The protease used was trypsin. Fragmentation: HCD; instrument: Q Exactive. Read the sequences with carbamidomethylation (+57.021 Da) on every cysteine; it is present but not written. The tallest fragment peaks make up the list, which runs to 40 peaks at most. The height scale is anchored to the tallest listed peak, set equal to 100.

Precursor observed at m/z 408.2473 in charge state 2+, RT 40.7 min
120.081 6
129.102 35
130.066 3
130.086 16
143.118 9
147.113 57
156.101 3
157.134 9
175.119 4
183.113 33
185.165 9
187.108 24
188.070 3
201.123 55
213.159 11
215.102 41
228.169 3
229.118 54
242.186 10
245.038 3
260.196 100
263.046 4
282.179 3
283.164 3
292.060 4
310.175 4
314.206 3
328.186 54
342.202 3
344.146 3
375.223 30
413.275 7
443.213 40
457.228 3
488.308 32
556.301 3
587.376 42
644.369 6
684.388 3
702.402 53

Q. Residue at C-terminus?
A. Lysine, i.e. K.

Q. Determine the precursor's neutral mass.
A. The m/z less the proton mass (1.00728), all multiplied by 2, is 814.480 Da.

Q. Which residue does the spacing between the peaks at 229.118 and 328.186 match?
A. Between the peaks lies a gap of 99.068, matching valine (V), for which the residue mass is 99.068.

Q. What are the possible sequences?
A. LDVLDIK
Probability: 99%

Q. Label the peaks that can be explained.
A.
| m/z | ion |
|---|---|
| 147.113 | y1 |
| 260.196 | y2 |
| 375.223 | y3 |
| 488.308 | y4 |
| 587.376 | y5 |
| 702.402 | y6 |
| 229.118 | b2 |
| 328.186 | b3 |
| 556.301 | b5 |
| 129.102 | y1-H2O |
| 130.086 | y1-NH3 |
| 242.186 | y2-H2O |
| 684.388 | y6-H2O |
| 310.175 | b3-H2O |
| 201.123 | a2 |
| 185.165 | internal VL-CO |
| 187.108 | internal DV-CO |
| 213.159 | internal VL |
| 215.102 | internal DV |
| 342.202 | internal LDI |
| 443.213 | internal DVLD |

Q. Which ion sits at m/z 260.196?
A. m/z 260.196: y2, the last 2 residues (IK), charge 1+.

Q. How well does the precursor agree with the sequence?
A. The mass error is 0.0 ppm, as the calculated m/z is 408.2473.

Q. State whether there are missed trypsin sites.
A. No missed sites.

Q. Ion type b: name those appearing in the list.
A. b2, b3 and b5.